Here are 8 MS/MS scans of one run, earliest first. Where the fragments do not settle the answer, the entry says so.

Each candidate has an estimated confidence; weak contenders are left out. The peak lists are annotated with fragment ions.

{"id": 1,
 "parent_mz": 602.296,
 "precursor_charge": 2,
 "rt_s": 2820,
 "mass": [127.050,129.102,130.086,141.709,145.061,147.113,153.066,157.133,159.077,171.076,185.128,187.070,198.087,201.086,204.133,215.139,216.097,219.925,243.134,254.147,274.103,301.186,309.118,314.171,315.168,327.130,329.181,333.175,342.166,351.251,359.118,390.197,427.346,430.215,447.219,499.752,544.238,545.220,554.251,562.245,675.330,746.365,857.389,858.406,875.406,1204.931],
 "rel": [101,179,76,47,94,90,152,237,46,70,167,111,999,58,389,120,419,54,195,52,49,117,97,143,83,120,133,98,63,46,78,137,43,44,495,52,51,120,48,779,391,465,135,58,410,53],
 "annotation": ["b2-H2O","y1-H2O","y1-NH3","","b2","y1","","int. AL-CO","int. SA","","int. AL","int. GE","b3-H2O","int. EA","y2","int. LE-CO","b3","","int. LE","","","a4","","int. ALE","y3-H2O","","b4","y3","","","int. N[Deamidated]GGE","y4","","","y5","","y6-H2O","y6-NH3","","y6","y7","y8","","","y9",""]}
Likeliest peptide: GSALEALN[Deamidated]GGEGK (almost certain)
Bonds covered: 11 of 12
Precursor neutral mass: 1202.577 Da
Residues the ladder does not order: G1-S2

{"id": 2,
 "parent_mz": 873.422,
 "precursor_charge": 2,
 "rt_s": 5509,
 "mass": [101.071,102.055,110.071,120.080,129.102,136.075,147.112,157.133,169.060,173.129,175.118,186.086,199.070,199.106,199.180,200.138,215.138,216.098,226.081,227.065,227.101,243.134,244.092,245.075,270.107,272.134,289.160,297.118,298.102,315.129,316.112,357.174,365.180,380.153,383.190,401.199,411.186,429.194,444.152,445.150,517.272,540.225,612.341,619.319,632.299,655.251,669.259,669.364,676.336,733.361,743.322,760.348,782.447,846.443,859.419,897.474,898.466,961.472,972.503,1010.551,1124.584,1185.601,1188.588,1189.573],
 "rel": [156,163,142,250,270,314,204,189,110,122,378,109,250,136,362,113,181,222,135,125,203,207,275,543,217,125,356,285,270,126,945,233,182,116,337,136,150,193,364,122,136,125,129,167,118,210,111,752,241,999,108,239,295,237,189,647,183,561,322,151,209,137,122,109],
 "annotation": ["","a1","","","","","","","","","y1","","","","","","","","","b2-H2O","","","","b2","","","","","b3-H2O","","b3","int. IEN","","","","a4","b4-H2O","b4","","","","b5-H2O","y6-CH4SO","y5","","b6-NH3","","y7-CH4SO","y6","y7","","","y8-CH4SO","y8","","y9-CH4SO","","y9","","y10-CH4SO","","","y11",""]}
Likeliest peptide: EDAIENIDIGGPTM[Oxidation]VR (more likely than not) or EDAIENIDIGGP[Oxidation]TMVR (less likely)
Precursor neutral mass: 1744.829 Da

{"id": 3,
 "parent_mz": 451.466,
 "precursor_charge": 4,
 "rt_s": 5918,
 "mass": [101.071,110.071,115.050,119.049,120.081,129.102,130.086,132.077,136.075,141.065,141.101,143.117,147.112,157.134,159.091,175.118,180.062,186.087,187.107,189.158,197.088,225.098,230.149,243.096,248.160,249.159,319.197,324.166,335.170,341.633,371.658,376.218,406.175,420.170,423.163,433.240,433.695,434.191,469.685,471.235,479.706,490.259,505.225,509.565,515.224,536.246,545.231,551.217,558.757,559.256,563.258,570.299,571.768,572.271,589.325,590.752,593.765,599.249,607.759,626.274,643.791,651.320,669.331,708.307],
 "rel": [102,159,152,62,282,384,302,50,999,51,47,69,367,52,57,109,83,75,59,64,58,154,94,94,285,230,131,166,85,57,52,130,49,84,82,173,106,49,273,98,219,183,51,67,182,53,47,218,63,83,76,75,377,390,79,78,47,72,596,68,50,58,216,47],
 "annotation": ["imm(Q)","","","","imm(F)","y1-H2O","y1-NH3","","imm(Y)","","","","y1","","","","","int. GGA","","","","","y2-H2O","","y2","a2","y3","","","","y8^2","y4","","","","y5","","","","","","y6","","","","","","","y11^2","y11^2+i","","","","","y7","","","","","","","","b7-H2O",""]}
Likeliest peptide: LYGGQPANFLDVGGGATK + a calcium ion in place of two protons (+37.947 Da) (site open) (highly likely)
Precursor neutral mass: 1801.835 Da

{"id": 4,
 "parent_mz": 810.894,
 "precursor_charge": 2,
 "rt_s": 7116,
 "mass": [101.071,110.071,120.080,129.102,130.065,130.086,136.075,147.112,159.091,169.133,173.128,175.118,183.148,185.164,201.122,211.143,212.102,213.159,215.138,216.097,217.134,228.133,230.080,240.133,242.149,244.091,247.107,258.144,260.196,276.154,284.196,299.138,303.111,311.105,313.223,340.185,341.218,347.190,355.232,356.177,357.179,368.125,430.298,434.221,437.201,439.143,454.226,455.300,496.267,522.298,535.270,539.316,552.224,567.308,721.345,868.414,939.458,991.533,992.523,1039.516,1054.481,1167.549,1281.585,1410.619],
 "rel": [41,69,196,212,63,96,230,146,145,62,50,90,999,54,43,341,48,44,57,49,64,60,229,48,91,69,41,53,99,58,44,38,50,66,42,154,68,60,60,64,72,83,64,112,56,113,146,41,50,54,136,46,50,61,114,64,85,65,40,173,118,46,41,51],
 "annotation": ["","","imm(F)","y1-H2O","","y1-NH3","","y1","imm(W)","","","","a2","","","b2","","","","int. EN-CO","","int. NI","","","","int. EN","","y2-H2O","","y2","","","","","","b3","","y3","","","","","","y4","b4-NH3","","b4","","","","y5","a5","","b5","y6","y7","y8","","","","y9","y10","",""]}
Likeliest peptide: PIENIDAFWTSAEK (almost certain)
Bonds covered: 12 of 13
Precursor neutral mass: 1619.773 Da
Residues the ladder does not order: P1-I2

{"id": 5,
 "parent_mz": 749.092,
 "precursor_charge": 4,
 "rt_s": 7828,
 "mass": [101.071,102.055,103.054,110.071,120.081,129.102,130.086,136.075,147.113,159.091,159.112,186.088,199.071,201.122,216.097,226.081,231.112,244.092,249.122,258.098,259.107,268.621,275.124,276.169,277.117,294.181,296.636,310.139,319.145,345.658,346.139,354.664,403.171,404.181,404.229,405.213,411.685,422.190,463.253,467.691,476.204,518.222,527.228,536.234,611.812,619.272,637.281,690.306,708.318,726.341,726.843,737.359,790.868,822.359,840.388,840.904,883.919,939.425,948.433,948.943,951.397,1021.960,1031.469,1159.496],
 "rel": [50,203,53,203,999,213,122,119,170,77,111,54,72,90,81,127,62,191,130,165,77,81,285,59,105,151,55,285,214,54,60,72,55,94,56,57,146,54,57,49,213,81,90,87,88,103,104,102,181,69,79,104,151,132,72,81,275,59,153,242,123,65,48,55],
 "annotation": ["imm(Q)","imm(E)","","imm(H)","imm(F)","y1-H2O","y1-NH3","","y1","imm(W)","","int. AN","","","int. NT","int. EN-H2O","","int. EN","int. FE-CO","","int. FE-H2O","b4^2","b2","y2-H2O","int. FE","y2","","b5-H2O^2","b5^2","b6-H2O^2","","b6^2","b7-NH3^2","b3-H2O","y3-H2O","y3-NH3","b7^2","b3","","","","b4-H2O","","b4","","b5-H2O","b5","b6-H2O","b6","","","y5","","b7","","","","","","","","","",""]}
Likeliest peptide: HHFNTANDFESVENDLRNDWEQFK as its M+1 isotope (more likely than not)
Precursor neutral mass: 2992.339 Da (M+1 peak)

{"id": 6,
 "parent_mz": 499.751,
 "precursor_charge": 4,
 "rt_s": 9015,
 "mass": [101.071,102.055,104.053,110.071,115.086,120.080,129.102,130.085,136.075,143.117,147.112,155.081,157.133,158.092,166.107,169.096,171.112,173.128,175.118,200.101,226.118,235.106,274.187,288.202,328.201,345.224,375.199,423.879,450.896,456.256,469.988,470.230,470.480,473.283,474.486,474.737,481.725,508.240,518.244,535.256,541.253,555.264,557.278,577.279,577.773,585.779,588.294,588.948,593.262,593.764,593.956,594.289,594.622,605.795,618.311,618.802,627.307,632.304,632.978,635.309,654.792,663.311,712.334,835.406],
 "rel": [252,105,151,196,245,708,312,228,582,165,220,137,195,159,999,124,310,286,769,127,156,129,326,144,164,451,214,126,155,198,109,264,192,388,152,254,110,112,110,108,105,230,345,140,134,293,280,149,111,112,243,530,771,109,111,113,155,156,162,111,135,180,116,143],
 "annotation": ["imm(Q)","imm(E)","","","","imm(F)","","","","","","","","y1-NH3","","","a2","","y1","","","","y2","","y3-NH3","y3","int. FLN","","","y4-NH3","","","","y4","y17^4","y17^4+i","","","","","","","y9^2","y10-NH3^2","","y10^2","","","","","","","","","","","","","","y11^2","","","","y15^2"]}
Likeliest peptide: TPQAESLVGLFLNDQAVR with a calcium ion in place of two protons (+37.947 Da) (unlocalised) (about even)
Precursor neutral mass: 1994.975 Da

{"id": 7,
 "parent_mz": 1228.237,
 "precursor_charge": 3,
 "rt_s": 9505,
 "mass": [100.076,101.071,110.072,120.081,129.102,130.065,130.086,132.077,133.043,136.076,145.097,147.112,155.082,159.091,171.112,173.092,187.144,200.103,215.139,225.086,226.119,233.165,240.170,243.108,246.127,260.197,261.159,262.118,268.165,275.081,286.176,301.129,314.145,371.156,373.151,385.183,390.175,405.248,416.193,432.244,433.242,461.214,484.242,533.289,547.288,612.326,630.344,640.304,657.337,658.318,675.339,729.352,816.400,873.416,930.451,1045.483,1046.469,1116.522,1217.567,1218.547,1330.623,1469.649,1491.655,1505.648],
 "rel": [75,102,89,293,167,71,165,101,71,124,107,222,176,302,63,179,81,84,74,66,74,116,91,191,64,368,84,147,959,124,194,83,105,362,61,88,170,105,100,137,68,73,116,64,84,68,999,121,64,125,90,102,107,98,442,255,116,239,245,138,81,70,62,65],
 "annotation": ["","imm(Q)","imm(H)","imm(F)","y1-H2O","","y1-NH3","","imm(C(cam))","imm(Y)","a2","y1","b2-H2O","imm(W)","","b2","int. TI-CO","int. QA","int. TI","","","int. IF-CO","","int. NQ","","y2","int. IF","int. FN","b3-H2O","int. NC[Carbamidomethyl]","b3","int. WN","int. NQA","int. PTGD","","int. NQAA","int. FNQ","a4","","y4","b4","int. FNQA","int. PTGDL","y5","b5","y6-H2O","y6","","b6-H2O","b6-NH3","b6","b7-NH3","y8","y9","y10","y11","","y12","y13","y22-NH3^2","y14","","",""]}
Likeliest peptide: ATIFNQAAQVWNHTFYWNC[Carbamidomethyl]LTAN[Deamidated]GGGEPTGDLK (almost certain)
Bonds covered: 17 of 32
Precursor neutral mass: 3681.689 Da
Residues the ladder does not order: A1-T2, A7-C19, G26-E27, G30-D31

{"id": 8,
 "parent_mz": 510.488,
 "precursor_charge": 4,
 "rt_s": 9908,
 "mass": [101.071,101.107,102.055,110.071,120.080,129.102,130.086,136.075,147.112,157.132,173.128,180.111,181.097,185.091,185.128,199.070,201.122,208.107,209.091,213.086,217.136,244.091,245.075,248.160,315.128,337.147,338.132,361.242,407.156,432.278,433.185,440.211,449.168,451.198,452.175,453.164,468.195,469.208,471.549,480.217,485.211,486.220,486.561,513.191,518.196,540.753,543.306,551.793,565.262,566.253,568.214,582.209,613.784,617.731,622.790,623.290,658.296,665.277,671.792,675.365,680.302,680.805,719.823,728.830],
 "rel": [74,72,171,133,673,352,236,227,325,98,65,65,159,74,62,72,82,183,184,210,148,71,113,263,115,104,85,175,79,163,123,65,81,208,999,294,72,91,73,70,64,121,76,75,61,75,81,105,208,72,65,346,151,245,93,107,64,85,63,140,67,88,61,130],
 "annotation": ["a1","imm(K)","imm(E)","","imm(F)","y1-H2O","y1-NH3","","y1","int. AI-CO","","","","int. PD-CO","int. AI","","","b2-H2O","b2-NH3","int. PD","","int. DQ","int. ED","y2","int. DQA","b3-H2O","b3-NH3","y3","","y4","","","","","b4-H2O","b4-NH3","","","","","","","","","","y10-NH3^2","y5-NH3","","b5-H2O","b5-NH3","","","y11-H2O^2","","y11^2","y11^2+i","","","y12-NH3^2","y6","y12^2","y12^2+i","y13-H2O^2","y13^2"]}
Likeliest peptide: QPEDIPDFAEAIDQALTK with a potassium ion in place of a proton (+37.956 Da) (unlocalised) (about even)
Precursor neutral mass: 2037.923 Da

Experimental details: The protease used was trypsin. Tandem mass spectra were obtained on Q Exactive by means of HCD fragmentation.